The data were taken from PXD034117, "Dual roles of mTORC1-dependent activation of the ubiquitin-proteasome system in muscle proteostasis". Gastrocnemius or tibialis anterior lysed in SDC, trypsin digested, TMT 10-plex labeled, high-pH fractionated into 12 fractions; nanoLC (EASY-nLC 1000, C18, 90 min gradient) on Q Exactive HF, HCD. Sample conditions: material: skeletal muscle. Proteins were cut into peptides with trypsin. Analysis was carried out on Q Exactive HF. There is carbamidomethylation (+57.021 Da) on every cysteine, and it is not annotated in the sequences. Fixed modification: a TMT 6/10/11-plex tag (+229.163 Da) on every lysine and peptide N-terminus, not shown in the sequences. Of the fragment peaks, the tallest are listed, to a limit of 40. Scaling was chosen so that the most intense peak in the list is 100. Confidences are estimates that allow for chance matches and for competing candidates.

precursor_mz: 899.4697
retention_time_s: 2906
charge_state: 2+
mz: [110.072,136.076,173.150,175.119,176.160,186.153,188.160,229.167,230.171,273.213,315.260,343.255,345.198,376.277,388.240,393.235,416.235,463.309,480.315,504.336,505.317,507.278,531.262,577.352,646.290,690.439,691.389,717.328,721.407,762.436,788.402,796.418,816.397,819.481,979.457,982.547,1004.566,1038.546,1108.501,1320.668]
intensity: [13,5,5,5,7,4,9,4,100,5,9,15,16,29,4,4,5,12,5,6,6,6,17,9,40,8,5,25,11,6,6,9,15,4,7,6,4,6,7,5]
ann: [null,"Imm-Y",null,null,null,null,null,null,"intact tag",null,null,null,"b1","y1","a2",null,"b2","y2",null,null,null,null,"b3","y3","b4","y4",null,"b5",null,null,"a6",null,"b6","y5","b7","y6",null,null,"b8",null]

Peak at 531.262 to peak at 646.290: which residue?
The step is 115.028; aspartate (D) has residue mass 115.027 and matches it.

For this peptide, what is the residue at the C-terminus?
It is lysine (K).

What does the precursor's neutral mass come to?
Applying (m/z − 1.00728) × 2 yields 1796.925 Da.

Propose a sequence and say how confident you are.
DADDAVYELNSK
Estimated probability: 99%

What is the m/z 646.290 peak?
The peak at m/z 646.290 belongs to b4, i.e. the first 4 residues (DADD), charge 1+.

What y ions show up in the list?
y1, y2, y3, y4, y5 and y6.

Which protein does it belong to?
Serine/arginine-rich splicing factor 6 (Srsf6, Q3TWW8), residues 47 to 58.